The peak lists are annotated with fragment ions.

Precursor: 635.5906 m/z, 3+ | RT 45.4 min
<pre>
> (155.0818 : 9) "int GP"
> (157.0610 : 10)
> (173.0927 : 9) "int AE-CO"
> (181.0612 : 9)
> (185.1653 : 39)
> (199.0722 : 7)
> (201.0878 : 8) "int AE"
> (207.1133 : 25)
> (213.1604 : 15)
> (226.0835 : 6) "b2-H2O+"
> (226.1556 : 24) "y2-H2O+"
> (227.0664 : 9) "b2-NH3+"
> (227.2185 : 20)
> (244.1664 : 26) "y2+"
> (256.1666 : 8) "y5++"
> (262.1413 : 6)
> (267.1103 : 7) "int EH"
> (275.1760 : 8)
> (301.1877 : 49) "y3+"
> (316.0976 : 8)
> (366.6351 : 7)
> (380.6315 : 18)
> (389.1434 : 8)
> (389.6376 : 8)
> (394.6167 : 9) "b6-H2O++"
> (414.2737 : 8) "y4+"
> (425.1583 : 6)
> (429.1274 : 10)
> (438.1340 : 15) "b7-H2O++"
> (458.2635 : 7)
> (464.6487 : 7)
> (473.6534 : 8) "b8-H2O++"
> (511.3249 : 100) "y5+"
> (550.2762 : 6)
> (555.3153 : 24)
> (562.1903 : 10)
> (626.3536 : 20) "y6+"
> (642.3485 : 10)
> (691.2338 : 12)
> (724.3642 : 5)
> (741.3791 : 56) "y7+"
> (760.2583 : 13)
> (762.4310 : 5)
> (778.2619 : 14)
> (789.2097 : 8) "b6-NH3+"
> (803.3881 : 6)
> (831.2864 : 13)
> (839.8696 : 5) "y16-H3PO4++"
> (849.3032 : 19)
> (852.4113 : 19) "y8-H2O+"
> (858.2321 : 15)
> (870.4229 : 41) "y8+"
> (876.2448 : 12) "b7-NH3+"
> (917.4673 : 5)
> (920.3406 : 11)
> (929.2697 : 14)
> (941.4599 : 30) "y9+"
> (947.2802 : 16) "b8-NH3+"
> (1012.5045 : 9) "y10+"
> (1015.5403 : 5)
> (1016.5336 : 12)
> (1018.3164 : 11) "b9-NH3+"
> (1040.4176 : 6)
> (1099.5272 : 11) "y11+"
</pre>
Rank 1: QDS[+79.9663]EHESAAEDDPLGPK
Assignment confidence: 90%
Mods: phosphorylation on S3 | Chemical formula: C74H114N21O36P | Monoisotopic mass: 1903.7473 Da | Precursor mass error: +1.4 ppm | Explained intensity: 56% | Source protein: Zgc:55673 protein (lsm14b, A8E580) | Organism: Danio rerio

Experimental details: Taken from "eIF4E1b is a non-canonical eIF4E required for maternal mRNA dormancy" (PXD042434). The origin of the sample is Danio rerio. The proteins underwent trypsin digestion. Precursor fragmentation: HCD.